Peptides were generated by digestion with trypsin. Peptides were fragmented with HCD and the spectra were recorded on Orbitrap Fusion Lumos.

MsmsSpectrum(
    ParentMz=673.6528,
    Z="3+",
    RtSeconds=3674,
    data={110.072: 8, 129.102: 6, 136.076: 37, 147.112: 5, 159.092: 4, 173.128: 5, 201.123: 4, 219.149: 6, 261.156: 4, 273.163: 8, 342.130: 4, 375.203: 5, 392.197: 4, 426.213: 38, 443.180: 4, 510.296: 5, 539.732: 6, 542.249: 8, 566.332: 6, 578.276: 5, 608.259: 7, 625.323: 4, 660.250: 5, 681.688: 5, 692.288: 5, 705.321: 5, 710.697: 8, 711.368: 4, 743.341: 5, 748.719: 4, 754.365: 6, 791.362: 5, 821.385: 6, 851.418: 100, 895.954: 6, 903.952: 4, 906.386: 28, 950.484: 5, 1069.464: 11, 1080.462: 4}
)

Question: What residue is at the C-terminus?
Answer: Residue: lysine (K).

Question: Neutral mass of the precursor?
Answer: From (m/z − 1.00728) × 3 we get 2017.937 Da.

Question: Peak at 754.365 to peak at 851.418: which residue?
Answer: Gap 97.053: proline (P), residue mass 97.053.

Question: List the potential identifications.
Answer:
1) FVQSDDVDYVPEDTVYK (prob. 90%)

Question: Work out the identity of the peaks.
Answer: 129.102 = y_1-H2O, 136.076 = imm(Y), 147.112 = y_1, 173.128 = internal TV-CO, 201.123 = internal TV, 219.149 = a_2, 342.130 = internal PED, 375.203 = b_3, 426.213 = y_7 2+, 443.180 = internal PEDT, 510.296 = y_4, 542.249 = internal PEDTV, 625.323 = y_5, 692.288 = b_6, 754.365 = y_6, 791.362 = b_7, 851.418 = y_7, 906.386 = b_8, 950.484 = y_8, 1069.464 = b_9

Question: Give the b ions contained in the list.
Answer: b3, b6, b7, b8 and b9.

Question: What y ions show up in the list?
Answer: y1, y4, y5, y6, y7 and y8.